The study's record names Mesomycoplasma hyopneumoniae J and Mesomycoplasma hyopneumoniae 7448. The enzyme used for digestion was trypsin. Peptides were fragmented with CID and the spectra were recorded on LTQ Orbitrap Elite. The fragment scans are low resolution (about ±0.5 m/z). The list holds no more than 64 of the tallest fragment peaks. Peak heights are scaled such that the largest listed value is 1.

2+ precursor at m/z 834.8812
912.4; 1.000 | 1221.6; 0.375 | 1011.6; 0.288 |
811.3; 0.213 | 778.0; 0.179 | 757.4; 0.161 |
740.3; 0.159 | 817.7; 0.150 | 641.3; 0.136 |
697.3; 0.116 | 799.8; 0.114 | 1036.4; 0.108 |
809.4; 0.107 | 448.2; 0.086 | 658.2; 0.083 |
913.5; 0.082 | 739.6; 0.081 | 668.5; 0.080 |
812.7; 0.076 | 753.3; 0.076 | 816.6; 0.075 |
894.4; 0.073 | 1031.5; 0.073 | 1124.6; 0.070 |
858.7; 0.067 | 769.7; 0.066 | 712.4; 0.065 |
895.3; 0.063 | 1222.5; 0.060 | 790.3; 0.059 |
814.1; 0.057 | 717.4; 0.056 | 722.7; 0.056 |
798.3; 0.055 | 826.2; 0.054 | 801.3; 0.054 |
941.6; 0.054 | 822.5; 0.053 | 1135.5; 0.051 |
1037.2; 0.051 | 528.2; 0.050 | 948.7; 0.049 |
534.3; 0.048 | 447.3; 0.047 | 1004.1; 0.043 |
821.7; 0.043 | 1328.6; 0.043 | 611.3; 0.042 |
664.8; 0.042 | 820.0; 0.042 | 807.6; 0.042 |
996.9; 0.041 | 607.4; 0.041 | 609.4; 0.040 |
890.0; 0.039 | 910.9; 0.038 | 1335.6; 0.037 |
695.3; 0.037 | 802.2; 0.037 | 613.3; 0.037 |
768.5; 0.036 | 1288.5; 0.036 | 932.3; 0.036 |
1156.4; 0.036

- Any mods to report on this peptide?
  None to report.

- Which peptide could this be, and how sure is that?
  * MSDNPLVTNYSGNEK (high)

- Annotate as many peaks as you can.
  y8 (912.4), y11 (1221.6), y9 (1011.6), y7 (811.3), b7 (757.4), b7-NH3 (740.3), b6-NH3 (641.3), y6 (697.3), b4 (448.2), b6 (658.2), y8 isotope (913.5), y12²⁺ (668.5), y8-H2O (894.4), y10 (1124.6), b10 (1135.5), b5-NH3 (528.2), y5 (534.3), y4 (447.3), y11²⁺ (611.3), y12 (1335.6)

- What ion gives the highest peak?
  Assignment for m/z 912.4: y8, i.e. the last 8 residues (TNYSGNEK), charge 1+.

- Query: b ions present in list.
  b4, b6, b7 and b10.

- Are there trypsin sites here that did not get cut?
  Zero missed sites.